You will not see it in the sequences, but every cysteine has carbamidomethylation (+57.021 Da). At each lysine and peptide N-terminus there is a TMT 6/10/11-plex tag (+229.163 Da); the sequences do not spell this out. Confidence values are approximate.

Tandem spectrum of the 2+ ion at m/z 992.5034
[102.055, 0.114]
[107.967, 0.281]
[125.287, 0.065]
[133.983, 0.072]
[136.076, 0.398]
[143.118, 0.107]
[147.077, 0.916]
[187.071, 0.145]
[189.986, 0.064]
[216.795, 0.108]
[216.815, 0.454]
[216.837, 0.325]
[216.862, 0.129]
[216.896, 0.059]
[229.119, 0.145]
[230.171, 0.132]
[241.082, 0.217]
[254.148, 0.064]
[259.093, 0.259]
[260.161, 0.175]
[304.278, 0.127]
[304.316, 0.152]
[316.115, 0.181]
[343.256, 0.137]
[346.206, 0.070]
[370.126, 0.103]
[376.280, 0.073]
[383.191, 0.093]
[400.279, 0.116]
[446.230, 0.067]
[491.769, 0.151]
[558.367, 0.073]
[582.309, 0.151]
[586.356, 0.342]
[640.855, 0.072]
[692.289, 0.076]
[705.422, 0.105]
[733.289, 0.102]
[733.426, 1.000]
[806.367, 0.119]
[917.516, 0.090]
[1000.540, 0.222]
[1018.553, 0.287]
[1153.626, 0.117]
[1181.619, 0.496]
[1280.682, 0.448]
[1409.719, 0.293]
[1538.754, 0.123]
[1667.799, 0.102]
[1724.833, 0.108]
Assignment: IGWFPSTYVEEEGIQ (very high)
Molecular formula: C90[13C]4H135N18[15N]O28
Monoisotopic mass: 1982.9828 Da
Intensity explained: 68%
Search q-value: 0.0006
Source protein: Vav guanine nucleotide exchange factor 2 (Vav2, A0ABK0LN59)
Organism: Rattus norvegicus
Order not shown by the fragments: P5-S6
Fragment assignments: y1 (147.077); y2 (260.161); y4 (446.230); b1 (343.256); b2 (400.279); b3 (586.356); b4 (733.426); b6 (917.516); b7 (1018.553); b8 (1181.619); b9 (1280.682); b10 (1409.719); b11 (1538.754); b12 (1667.799); b13 (1724.833); b7-H2O (1000.540); a3 (558.367); a8 (1153.626); int. EG (187.071); int. VE (229.119); int. EE-H2O (241.082); int. EE (259.093); int. EEG (316.115); imm(E) (102.055); imm(Y) (136.076); cleaved tag (230.171)

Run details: The biological source of the sample is Rattus norvegicus. The sample: material: adenohypophysis; multiplexed conditions: negative control and GnRH (gonadorelin) treated. The proteins had been digested by trypsin. The peptide ions were fragmented by HCD; the mass spectrometer was Q Exactive HF.